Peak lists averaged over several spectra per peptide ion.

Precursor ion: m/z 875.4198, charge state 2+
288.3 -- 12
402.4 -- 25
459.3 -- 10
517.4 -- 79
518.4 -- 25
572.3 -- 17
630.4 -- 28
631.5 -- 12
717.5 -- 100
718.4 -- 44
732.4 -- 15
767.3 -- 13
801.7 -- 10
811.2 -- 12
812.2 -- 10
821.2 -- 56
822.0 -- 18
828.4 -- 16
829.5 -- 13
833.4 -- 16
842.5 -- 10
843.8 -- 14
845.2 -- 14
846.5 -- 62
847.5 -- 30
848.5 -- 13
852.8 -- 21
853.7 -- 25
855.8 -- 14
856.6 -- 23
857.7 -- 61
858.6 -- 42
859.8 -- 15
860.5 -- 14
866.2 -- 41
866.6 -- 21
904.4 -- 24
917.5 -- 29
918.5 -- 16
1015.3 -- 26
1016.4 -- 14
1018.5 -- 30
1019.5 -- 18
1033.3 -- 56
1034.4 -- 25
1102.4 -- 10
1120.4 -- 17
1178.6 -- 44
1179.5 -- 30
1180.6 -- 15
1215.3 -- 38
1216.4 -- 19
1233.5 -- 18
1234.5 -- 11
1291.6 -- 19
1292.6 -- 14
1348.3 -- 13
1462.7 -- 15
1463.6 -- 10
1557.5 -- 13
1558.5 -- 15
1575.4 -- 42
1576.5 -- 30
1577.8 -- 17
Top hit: DTIELC[Carbamidomethyl]TAESIDNLR
Probability: 0.99
Next best: none close
Modifications: carbamidomethylation on C6
Calculated monoisotopic mass: 1748.8251 Da
Share of listed intensity explained: 58%
Backbone bonds with an ion: 10 of 14
Residues whose order the peaks leave open: D1-E4, L14-R15
Peak identities: 288.3 = y_2; 402.4 = y_3; 459.3 = b_4; 517.4 = y_4; 518.4 = y_4+i; 572.3 = b_5; 630.4 = y_5; 631.5 = y_5+i; 717.5 = y_6; 718.4 = y_6+i; 732.4 = b_6; 828.4 = y_7-H2O; 833.4 = b_7; 846.5 = y_7; 847.5 = y_7+i; 866.2 = prec-H2O(2+); 904.4 = b_8; 917.5 = y_8; 918.5 = y_8+i; 1018.5 = y_9; 1019.5 = y_9+i; 1033.3 = b_9; 1034.4 = b_9+i; 1102.4 = b_10-H2O; 1120.4 = b_10; 1178.6 = y_10; 1179.5 = y_10+i; 1233.5 = b_11; 1234.5 = b_11+i; 1291.6 = y_11; 1292.6 = y_11+i; 1462.7 = b_13; 1463.6 = b_13+i

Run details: In terms of species, the sample is from Rattus norvegicus. Which fragmentation method? CID. Low-resolution MS/MS; allow 0.5 m/z on fragment masses.